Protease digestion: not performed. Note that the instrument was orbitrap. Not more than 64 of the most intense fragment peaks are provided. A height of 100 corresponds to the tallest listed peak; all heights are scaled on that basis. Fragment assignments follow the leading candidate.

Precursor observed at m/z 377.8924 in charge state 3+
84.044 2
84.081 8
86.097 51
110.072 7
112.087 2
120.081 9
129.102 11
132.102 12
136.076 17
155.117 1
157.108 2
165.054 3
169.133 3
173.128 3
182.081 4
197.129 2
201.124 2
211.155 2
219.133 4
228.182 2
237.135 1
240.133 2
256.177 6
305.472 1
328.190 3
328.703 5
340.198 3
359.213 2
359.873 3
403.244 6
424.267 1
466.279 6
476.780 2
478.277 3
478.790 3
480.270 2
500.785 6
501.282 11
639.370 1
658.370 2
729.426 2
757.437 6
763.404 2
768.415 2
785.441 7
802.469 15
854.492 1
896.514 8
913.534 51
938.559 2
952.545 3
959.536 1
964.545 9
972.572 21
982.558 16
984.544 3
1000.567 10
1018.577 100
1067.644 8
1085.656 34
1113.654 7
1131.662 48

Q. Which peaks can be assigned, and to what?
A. 132.102 y1+, 219.133 y2+, 729.426 y6+, 256.177 b2+, 403.244 b3+, 328.703 b5++, 785.441 b6+, 913.534 b7+, 1000.567 b8+, 500.785 b8++, 201.124 y2-H2O+, 120.081 b2-NH3++, 639.370 b5-NH3+, 768.415 b6-NH3+, 896.514 b7-NH3+, 982.558 b8-H2O+, 228.182 a2+, 972.572 a8+, 1131.662 parent+, 84.044 imm. E-H2O, 84.081 imm. K-NH3, 86.097 imm. L/I, 112.087 imm. R-NH3

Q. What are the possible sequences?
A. RVFPREKSL
Reliability: 99%
Lower-ranked matches: none found

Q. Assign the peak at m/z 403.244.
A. The signal at m/z 403.244 is annotated b3+: the first 3 residues (RVF), charge 1+.

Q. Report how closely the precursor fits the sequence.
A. m/z (calc) = 377.8926; error = -0.6 ppm.

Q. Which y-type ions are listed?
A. y1, y2 and y6.